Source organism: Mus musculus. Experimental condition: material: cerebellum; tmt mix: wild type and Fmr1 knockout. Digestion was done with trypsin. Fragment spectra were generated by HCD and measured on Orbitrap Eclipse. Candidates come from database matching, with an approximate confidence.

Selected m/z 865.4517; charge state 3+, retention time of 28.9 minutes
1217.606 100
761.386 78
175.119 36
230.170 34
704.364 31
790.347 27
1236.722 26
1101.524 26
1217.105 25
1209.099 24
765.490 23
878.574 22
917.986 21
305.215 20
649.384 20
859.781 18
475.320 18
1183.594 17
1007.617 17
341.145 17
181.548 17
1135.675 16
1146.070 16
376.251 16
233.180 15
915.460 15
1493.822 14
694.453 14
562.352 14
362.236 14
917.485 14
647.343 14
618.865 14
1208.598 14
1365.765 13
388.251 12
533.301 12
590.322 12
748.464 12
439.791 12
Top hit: [TMTpro]-GGGGGGGGPGGEQETQELASK[TMTpro]R [high]
Mods: a TMTpro tag on the N-terminus and a TMTpro tag on K21 | Molecular formula: C94[13C]14H178N30[15N]4O39 | Calculated monoisotopic mass: 2593.3342 Da | Precursor mass error: -0.3 ppm | Cleavages seen: 16 of 21 | Neutral mass: 2593.333 Da
Matched peaks: y1+ (175.119), intact tag (305.215), int PGGE (341.145), b1+ (362.236), y5++ (439.791), b4+ (533.301), b5+ (590.322), y8++ (618.865), b6+ (647.343), y3+ (694.453), b7+ (704.364), y4-NH3+ (748.464), b8+ (761.386), y4+ (765.490), p-NH3+++ (859.781), y5+ (878.574), b10+ (915.460), y14++ (917.485), y14++ isotope (917.986), y6+ (1007.617), b12+ (1101.524), y7+ (1135.675), y8+ (1236.722), y9+ (1365.765), y10+ (1493.822)